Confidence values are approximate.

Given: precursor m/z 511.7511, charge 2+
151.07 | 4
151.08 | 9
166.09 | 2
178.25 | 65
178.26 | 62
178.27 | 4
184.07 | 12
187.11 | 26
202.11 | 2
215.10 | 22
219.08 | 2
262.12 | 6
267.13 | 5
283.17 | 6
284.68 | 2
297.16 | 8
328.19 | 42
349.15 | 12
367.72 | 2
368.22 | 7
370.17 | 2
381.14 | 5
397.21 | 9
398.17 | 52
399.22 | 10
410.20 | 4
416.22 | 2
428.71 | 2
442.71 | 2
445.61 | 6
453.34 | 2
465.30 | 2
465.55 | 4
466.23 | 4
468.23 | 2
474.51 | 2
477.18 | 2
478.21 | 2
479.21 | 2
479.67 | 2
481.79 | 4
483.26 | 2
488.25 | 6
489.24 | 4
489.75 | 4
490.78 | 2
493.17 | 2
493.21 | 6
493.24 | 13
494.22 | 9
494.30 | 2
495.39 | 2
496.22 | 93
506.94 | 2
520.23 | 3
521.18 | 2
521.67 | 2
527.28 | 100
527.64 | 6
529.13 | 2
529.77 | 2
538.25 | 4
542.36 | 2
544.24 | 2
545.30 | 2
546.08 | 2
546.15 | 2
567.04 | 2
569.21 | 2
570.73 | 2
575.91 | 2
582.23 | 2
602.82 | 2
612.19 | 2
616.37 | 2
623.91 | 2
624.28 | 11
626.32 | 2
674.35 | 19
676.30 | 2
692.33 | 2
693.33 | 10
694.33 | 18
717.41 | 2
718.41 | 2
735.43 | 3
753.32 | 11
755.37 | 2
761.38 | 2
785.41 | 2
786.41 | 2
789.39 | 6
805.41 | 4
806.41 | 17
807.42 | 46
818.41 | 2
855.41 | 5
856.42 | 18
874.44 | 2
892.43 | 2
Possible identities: {"GIVEGAFSGW": "very strong, 99%"}
Mods: none | Chemical formula: C48H67N11O14 | Observed mass: 1021.488 Da | Residues whose order the peaks leave open: G1-V3, G5-A6
Peak identities: y2+ 262.12, y3+ 349.15, b4+ 399.22, y4-H2O+ 478.21, y4+ 496.22, b6+ 527.28, y6+ 624.28, b7+ 674.35, y7+ 753.32, b8+ 761.38, b9+ 818.41

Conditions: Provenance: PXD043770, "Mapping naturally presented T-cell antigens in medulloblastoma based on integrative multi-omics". Species sampled: Homo sapiens. The sample: material: brain tumor tissue; clinical group: medulloblastoma; extract: HLA class I immunoprecipitation (W6/32). No protease step here; the peptides were measured undigested. Mass spectrometer: Orbitrap Fusion Lumos. Fragmentation method: CID.